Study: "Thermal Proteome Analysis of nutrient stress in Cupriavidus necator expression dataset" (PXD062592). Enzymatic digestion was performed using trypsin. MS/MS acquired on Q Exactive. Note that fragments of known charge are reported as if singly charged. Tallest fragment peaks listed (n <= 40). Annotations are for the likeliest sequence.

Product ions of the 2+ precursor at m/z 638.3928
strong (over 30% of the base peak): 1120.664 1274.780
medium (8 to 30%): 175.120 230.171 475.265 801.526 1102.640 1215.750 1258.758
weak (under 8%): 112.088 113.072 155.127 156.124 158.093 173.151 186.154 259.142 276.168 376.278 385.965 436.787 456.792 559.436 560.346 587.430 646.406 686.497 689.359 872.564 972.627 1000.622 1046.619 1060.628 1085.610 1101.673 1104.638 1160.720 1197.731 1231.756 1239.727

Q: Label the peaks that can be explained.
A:
mz,ion
112.088,immonium R-NH3
158.093,y1-NH3
175.120,y1
230.171,cleaved tag
259.142,y2-NH3
276.168,y2
436.787,b4(2+)
475.265,y4
559.436,a1
587.430,b1
686.497,b2
689.359,y6
801.526,b3
872.564,b4
972.627,a5
1000.622,b5
1101.673,b6

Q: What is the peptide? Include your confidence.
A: [TMT6plex]-K[TMT6plex]VDAQTR (0.99)